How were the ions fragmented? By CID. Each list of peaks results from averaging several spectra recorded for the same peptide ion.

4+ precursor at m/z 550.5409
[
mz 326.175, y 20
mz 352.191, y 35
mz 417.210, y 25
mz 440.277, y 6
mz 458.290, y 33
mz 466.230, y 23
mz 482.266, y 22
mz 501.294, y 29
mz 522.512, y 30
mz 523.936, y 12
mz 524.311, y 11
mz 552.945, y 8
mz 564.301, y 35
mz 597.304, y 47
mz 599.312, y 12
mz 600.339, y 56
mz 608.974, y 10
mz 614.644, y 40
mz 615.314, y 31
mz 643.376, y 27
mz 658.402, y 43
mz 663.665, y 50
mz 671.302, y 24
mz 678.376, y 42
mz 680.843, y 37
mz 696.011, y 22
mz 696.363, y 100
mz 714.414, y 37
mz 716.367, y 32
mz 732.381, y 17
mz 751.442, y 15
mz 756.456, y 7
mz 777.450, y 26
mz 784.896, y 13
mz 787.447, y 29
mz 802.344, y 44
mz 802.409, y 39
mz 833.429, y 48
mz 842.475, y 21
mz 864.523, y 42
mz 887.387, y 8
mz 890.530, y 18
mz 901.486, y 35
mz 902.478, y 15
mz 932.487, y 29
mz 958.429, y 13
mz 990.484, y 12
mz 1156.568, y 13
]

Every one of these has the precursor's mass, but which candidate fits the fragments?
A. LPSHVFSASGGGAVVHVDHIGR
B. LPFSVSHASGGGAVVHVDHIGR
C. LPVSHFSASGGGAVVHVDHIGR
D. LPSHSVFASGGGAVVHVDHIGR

B
Matched b and y ions per candidate: 10 for A, 12 for B, 10 for C and 10 for D.

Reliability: firm
Peak labels: 417.210 y7++, 482.266 y4+, 597.304 y5+, 614.644 y19+++, 663.665 y20+++, 678.376 y6-H2O+, 680.843 y14++, 696.011 y21+++, 696.363 y6+, 716.367 y15++, 784.896 y16++, 833.429 y7+, 932.487 y8+